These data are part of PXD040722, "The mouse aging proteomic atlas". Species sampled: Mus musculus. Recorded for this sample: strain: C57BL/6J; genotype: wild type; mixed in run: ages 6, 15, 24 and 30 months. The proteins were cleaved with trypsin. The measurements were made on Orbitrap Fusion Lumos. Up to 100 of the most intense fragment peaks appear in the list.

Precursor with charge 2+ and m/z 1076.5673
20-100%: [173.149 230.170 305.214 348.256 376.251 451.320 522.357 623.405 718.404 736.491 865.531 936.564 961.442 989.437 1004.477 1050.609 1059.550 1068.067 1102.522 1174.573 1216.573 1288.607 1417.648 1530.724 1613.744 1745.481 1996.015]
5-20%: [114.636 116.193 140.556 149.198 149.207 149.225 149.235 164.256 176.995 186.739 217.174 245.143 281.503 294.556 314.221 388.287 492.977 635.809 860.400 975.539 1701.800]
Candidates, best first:
1. [+304.2071]-AED[-18.0106]EEEINAELTAK[+304.2071] - less likely
2. [+304.2071]-AE[-18.0106]DEEEINAELTAK[+304.2071] - less likely
3. [+304.2071]-AEDE[-18.0106]EEINAELTAK[+304.2071] - less likely
4. [+304.2071]-AEDEE[-18.0106]EINAELTAK[+304.2071] - less likely
Precursor neutral mass: 2151.120 Da
Assignments (top candidate):
- 305.21: whole tag
- 348.26: a1
- 376.25: b1
- 451.32: y1
- 522.36: y2
- 623.41: y3
- 736.49: y4
- 860.40: b5
- 865.53: y5
- 936.56: y6
- 961.44: a6
- 989.44: b6
- 1050.61: y7
- 1102.52: b7
- 1216.57: b8
- 1613.74: b12-NH3
- 1701.80: b13